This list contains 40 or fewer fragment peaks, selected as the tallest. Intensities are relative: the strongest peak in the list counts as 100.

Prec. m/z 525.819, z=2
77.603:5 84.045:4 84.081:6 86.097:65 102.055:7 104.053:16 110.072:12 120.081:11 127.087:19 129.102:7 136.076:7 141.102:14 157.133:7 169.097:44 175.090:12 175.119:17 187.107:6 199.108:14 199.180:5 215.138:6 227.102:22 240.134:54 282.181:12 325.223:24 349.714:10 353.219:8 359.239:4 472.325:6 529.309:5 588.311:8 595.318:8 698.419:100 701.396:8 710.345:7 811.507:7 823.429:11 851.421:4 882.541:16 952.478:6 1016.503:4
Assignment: APAIPEALIR, near certain
Modifications: none; Chemical formula: C48H83N13O13; Calculated mass: 1049.6233 Da; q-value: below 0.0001
Peak assignments: imm. E-H2O 84.05; imm. L/I 86.10; imm. E 102.06; a(2) 141.10; b(2) 169.10; y(1) 175.12; PE-CO internal 199.11; PE internal 227.10; b(3) 240.13; PAI internal 282.18; a(4) 325.22; y(6)^2 349.71; b(4) 353.22; y(4) 472.33; y(6) 698.42; y(7) 811.51; y(8) 882.54

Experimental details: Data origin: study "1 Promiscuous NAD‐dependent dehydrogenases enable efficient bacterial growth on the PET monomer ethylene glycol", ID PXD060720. The sample originates from Paracoccus denitrificans SD1. Conditions of this sample: material: cells. The digesting enzyme was trypsin. Instrument: Orbitrap Exploris 480, HCD.